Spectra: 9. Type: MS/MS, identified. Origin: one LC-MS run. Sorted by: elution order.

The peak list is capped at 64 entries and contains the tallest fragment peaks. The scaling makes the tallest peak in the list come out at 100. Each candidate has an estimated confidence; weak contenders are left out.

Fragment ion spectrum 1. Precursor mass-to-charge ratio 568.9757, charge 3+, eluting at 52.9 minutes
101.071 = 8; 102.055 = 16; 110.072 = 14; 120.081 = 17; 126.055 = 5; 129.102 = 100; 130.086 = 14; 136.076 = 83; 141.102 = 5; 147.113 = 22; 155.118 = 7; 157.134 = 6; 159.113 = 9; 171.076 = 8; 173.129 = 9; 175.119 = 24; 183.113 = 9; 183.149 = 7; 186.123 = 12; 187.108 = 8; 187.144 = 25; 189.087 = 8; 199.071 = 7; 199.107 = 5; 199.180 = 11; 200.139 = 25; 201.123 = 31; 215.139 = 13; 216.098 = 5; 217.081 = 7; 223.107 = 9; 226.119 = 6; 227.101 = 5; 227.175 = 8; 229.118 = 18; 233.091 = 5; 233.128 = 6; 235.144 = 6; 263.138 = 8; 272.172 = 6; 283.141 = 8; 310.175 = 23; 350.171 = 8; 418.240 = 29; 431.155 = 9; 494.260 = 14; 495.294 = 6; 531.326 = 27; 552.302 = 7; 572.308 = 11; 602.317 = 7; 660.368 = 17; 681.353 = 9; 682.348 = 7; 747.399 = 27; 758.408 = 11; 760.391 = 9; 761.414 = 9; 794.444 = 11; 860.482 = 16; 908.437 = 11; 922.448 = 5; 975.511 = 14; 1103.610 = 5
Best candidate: DGKTTVKDLSELGSVR
ID confidence: 0.99
Also possible: none
Stretches of unproven order: D1-V6, G13-V15
Labelled peaks:
175.119: y1
418.240: y4
531.326: y5
660.368: y6
747.399: y7
860.482: y8
975.511: y9
1103.610: y10
552.302: y10++
602.317: b6
283.141: b3-H2O
102.055: E immonium

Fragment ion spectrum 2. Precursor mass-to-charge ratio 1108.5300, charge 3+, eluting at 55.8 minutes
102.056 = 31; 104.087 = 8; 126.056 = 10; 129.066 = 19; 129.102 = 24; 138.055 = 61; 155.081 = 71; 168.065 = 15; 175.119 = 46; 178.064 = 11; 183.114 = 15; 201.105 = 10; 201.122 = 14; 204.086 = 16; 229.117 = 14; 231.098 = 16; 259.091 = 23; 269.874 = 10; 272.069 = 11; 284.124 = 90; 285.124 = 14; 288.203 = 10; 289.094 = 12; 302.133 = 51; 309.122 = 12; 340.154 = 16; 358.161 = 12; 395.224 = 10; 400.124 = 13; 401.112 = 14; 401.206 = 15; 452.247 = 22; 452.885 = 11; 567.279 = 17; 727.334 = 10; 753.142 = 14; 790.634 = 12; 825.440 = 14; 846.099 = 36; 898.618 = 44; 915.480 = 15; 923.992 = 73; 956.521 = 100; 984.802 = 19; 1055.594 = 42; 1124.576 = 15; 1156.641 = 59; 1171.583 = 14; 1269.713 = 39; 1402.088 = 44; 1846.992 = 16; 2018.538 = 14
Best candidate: ATEVEEC(cam)QQSENAPAAGSGHLTVGQQQQVLR isolated at M+1
ID confidence: 0.90
Also possible: none
Stretches of unproven order: A1-E3, E5-Q9, S10-A13, P14-H20, G24-V29
Labelled peaks:
175.119: y1
288.203: y2
956.521: y8
1055.594: y9
1156.641: y10
1269.713: y11
1846.992: y18
923.992: y18++
1124.576: y22++
302.133: b3
401.206: b4
915.480: y18-NH3++
155.081: b2-H2O
284.124: b3-H2O
129.066: internal-AG
183.114: internal-TV-H2O
201.122: internal-TV
229.117: internal-EV
231.098: internal-TE
259.091: internal-EE
289.094: internal-C(cam)Q
358.161: internal-EVE
102.056: E immonium

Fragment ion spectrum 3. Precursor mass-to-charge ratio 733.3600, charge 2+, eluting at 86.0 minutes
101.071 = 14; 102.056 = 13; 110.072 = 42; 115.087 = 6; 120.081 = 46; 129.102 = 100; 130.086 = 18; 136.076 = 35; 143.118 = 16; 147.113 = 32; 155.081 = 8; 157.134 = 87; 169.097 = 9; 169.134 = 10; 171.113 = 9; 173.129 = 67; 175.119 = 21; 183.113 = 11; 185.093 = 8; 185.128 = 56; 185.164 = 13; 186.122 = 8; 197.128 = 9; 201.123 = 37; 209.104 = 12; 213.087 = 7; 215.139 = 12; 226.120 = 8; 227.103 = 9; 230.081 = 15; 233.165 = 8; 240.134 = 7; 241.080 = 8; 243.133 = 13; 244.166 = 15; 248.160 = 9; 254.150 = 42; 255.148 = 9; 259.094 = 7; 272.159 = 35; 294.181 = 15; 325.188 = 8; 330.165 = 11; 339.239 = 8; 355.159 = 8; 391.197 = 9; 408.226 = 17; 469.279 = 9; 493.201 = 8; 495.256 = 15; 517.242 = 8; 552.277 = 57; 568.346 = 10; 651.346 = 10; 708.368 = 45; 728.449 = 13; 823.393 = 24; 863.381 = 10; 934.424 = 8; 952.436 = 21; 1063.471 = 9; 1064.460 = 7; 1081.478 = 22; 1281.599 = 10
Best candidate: ALSLEEN(deam)GVGSNFK
ID confidence: 0.99
Also possible: none
Stretches of unproven order: A1-L2
Labelled peaks:
147.113: y1
294.181: y2
408.226: y3
495.256: y4
552.277: y5
651.346: y6
708.368: y7
823.393: y8
952.436: y9
1081.478: y10
1281.599: y12
185.128: b2
272.159: b3
129.102: y1-H2O
130.086: y1-NH3
391.197: y3-NH3
934.424: y9-H2O
1063.471: y10-H2O
1064.460: y10-NH3
254.150: b3-H2O
157.134: a2
244.166: a3
173.129: internal-LS-CO
183.113: internal-LS-H2O
201.123: internal-LS
215.139: internal-LE-CO
241.080: internal-EE-H2O
243.133: internal-LE
259.094: internal-EE
330.165: internal-SLE
102.056: E immonium
120.081: F immonium

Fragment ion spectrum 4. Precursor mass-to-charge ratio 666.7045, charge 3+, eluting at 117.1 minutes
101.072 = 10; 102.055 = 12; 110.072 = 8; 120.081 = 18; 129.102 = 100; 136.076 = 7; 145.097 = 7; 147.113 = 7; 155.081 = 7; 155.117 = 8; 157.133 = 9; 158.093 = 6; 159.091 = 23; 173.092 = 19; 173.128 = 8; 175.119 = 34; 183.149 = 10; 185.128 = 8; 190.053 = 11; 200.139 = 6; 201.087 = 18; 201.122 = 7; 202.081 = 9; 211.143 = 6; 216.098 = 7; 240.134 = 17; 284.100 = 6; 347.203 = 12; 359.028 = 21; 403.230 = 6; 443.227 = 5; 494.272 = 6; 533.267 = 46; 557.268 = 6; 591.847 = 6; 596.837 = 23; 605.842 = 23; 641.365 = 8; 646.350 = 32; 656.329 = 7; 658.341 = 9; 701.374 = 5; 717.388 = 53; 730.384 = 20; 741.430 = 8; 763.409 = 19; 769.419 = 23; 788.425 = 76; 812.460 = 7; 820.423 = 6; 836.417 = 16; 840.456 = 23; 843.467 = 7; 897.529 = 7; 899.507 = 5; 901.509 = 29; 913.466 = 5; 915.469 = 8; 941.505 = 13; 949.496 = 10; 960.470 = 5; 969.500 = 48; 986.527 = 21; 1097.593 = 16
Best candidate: AEAERVLAEKLAAIGEATR
ID confidence: 0.99
Also possible: none
Stretches of unproven order: A1-E2, A3-R5, G15-E16, A17-T18
Labelled peaks:
175.119: y1
347.203: y3
533.267: y5
646.350: y6
717.388: y7
788.425: y8
901.509: y9
899.507: y17++
201.087: b2
557.268: b5
656.329: b6
769.419: b7
840.456: b8
969.500: b9
1097.593: b10
605.842: b11++
641.365: b12++
158.093: y1-NH3
596.837: b11-H2O++
173.092: a2
812.460: a8
941.505: a9
157.133: internal-LA-CO
185.128: internal-LA
102.055: E immonium

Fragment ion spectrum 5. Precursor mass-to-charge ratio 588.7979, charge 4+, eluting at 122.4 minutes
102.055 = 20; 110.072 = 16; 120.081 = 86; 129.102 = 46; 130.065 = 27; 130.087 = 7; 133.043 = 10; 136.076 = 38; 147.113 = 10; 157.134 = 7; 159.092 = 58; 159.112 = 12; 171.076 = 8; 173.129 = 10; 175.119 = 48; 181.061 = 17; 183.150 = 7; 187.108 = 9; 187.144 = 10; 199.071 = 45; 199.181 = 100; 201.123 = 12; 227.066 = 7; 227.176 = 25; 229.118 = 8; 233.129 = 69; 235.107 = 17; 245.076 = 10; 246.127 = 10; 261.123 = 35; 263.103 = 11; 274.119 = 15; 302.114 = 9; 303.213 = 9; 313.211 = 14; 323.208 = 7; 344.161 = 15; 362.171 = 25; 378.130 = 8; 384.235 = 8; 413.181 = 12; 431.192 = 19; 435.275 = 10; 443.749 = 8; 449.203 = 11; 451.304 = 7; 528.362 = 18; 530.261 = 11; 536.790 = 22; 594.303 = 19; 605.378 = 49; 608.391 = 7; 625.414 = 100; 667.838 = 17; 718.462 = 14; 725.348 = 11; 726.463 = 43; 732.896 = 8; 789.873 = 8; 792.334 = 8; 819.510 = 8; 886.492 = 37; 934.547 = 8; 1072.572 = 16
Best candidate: LIPYTSVEDFDWC(cam)TPPKKR
ID confidence: 0.99
Also possible: none
Stretches of unproven order: P3-V7, P16-K17
Labelled peaks:
175.119: y1
303.213: y2
528.362: y4
625.414: y5
313.211: y5++
726.463: y6
886.492: y7
443.749: y7++
1072.572: y8
536.790: y8++
594.303: y9++
667.838: y10++
725.348: y11++
789.873: y12++
227.176: b2
608.391: y5-NH3
199.181: a2
159.112: internal-SV-CO
187.108: internal-SV
201.123: internal-VE-CO
227.066: internal-ED-H2O
229.118: internal-VE
233.129: internal-PY-CO
235.107: internal-DF-CO
245.076: internal-ED
261.123: internal-PY
263.103: internal-DF
274.119: internal-DW-CO
302.114: internal-DW
323.208: internal-PPK
344.161: internal-PYT-H2O
362.171: internal-PYT
378.130: internal-DFD
449.203: internal-PYTS
451.304: internal-PPKK
102.055: E immonium
120.081: F immonium
133.043: C(cam) immonium
136.076: Y immonium
159.092: W immonium

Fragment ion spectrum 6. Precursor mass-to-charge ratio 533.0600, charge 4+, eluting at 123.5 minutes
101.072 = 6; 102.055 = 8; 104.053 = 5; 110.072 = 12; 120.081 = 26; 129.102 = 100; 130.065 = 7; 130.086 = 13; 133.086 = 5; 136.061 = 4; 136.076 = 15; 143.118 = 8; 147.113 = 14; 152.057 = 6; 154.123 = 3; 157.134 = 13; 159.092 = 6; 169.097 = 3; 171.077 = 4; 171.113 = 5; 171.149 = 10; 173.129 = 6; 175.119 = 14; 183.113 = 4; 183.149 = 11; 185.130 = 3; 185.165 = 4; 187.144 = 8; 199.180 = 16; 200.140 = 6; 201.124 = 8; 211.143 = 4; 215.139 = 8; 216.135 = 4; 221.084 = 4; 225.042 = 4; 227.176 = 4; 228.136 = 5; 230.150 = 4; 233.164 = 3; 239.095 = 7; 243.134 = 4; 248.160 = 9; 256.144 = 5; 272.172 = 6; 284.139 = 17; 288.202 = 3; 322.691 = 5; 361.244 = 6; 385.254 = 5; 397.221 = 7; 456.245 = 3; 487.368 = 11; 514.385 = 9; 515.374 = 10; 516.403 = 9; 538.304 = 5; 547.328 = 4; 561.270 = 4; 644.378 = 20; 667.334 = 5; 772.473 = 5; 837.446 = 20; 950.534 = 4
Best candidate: KVDMSKVNLEVIKPWITK isolated at M+1
ID confidence: 0.85
Also possible: something else (0.15)
Stretches of unproven order: K1-S5, K6-I12
Labelled peaks:
147.113: y1
248.160: y2
361.244: y3
547.328: y4
644.378: y5
322.691: y5++
772.473: y6
561.270: b5
129.102: y1-H2O
130.086: y1-NH3
230.150: y2-H2O
211.143: b2-NH3
102.055: E immonium
104.053: M immonium
159.092: W immonium

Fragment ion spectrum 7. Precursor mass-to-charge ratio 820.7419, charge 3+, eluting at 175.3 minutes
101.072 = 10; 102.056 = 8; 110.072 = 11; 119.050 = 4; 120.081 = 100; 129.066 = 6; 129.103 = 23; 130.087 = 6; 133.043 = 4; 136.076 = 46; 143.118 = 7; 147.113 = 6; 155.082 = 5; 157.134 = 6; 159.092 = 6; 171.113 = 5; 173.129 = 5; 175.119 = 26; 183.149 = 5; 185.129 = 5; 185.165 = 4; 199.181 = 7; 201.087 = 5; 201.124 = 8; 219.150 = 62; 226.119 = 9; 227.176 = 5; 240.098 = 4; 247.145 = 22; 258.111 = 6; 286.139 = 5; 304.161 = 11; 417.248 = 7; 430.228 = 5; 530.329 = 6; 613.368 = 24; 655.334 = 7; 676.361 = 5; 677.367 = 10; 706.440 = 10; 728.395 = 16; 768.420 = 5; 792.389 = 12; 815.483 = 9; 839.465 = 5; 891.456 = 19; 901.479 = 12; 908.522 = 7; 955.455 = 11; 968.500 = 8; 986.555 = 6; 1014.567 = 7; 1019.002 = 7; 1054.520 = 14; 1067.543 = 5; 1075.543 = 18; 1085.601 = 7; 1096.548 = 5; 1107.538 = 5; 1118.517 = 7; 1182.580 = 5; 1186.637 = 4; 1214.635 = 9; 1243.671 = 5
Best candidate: FVLC(cam)RPQLAEQYYDM(ox)LIER
ID confidence: 0.99
Also possible: none
Stretches of unproven order: F1-V2, L3-R5, P6-Q7
Labelled peaks:
175.119: y1
304.161: y2
417.248: y3
530.329: y4
677.367: y5
792.389: y6
955.455: y7
1118.517: y8
1107.538: y17++
247.145: b2
676.361: b5
901.479: b7
1014.567: b8
1085.601: b9
1214.635: b10
613.368: y5-CH4SO
728.395: y6-CH4SO
891.456: y7-CH4SO
1054.520: y8-CH4SO
1182.580: y9-CH4SO
1075.543: y17-CH4SO++
219.150: a2
1186.637: a10
157.134: internal-LA-CO
185.129: internal-LA
199.181: internal-LI-CO
201.087: internal-AE
226.119: internal-PQ
227.176: internal-LI
240.098: internal-EQ-H2O
258.111: internal-EQ
101.072: Q immonium
102.056: E immonium
120.081: F immonium
133.043: C(cam) immonium
136.076: Y immonium

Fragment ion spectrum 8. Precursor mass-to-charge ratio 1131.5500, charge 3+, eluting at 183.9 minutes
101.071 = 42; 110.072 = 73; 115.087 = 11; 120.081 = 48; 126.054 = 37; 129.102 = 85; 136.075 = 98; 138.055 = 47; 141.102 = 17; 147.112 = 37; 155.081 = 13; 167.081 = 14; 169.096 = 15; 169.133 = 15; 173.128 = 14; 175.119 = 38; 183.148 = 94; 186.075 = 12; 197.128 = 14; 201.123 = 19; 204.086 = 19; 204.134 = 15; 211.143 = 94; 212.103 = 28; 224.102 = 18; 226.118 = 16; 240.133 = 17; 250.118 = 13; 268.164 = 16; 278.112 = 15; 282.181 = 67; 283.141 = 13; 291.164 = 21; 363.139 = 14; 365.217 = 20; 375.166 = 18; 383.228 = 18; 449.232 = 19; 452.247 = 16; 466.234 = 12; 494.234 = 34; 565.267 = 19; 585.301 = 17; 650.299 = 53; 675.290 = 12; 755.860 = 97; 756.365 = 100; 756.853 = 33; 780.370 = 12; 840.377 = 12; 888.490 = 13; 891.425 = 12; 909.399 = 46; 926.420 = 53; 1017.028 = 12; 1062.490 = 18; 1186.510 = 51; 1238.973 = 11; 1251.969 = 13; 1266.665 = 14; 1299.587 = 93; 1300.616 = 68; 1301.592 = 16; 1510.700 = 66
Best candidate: HDQIASQEYNIPIATSLPPNYLSFQDSASGK isolated at M+1
ID confidence: 0.85
Also possible: something else (0.15)
Stretches of unproven order: H1-I4, S6-Q7, Y9-N10, P12-L17, P18-L22, S23-D26, S27-A28
Labelled peaks:
147.112: y1
204.134: y2
291.164: y3
449.232: y5
926.420: y9
1510.700: y14
755.860: y14++
494.234: b4
565.267: b5
283.141: b5++
780.370: b7
909.399: b8
1186.510: b10
1299.587: b11
650.299: b11++
129.102: y1-H2O
675.290: y7-NH3
363.139: b3-H2O
173.128: internal-SL-CO
183.148: internal-IP-CO
201.123: internal-SL
211.143: internal-IP
212.103: internal-PN
250.118: internal-YN-CO
278.112: internal-YN
282.181: internal-PIA
375.166: internal-PNY
383.228: internal-PIAT
585.301: internal-PPNYL
101.071: Q immonium
110.072: H immonium
120.081: F immonium
136.075: Y immonium
756.365: y14++ isotope

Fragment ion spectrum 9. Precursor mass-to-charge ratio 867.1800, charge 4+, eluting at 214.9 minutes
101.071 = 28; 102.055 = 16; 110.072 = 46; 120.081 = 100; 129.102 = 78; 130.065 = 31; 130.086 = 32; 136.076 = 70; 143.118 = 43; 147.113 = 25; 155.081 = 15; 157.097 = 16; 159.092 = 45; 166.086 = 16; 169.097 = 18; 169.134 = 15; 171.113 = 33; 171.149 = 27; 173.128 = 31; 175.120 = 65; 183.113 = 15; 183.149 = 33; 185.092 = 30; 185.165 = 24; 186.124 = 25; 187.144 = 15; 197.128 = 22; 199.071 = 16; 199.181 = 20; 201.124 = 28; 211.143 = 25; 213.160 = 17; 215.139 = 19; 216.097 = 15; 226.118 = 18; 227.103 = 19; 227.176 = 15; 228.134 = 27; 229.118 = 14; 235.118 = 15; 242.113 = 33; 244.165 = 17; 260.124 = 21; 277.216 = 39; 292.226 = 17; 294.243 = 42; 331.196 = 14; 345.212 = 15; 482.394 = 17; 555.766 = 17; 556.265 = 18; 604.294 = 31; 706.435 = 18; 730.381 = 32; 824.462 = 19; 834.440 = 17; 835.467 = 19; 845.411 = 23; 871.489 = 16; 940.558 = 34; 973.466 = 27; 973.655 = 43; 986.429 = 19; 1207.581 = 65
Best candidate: AGGLGLNLQAADTVVIFDSDWNPHQDLQAQDR isolated at M+1
ID confidence: 0.90
Also possible: none
Stretches of unproven order: A1-Q9, A10-I16, F17-N22, L27-D31
Labelled peaks:
175.120: y1
730.381: y6
845.411: y7
973.466: y8
555.766: y9++
1207.581: y10
604.294: y10++
986.429: y16++
824.462: b9
101.071: a2
228.134: internal-GGL
110.072: H immonium
120.081: F immonium
159.092: W immonium
556.265: y9++ isotope

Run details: Taxonomy: Homo sapiens. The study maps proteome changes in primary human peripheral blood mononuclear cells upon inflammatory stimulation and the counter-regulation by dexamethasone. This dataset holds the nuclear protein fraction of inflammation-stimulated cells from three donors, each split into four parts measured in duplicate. Recorded for this sample: material: peripheral blood mononuclear cells; treatment: inflammatory stimulation; extract: nuclear proteins; method: Q Exactive LC-MS/MS. Proteins were proteolysed with trypsin. The technique used to fragment the peptides was HCD.